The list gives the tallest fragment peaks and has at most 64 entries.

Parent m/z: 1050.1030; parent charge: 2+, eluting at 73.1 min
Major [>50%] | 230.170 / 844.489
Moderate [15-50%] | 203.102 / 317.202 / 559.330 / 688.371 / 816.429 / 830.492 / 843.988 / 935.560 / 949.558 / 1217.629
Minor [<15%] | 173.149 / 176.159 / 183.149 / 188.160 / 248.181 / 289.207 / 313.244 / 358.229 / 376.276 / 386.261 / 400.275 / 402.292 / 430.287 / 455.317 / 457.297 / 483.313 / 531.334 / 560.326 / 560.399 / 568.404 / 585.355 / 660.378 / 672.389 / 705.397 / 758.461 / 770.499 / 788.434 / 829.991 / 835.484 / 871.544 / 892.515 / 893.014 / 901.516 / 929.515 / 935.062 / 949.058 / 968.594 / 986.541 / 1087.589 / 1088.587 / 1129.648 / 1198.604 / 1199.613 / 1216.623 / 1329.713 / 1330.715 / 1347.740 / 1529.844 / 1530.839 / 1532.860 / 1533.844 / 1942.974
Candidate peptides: {"[TMT6plex]-SIEEQLGTEIK[TMT6plex]PIPS": "99%"}
PTMs: a TMT 6/10/11-plex tag on the N-terminus and a TMT 6/10/11-plex tag on K11
Elemental formula: C88[13C]8H161N19[15N]2O30
Error: -0.6 ppm
Matched intensity: 57%
Cleavages seen: 13 of 14
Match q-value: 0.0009
Measured neutral mass: 2098.191 Da
Specificity: one end was not made by the enzyme
Matched peaks: 203.102 (y2), 230.170 (intact tag), 289.207 (a1), 317.202 (b1), 402.292 (a2), 430.287 (b2), 531.334 (a3), 559.330 (b3), 568.404 (internal IK[TMT6plex]P), 660.378 (a4), 688.371 (b4), 770.499 (y5), 788.434 (a5), 816.429 (b5), 835.484 (b11-NH3(2+)), 843.988 (b11(2+)), 892.515 (b12(2+)), 901.516 (a6), 929.515 (b6), 949.058 (b13(2+)), 986.541 (b7), 1087.589 (b8), 1216.623 (b9), 1217.629 (b9 isotope), 1329.713 (b10), 1330.715 (b10 isotope)

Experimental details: The study's record names Homo sapiens and Mus musculus. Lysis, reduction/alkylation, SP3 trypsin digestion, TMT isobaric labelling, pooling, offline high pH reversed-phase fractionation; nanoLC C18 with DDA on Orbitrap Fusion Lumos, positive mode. Sample details: method: TMT isobaric labelling, high pH reversed-phase fractionation, nanoLC-MS/MS DDA; fraction: fraction 11. enzyme=trypsin. The experiment used HCD for fragmentation.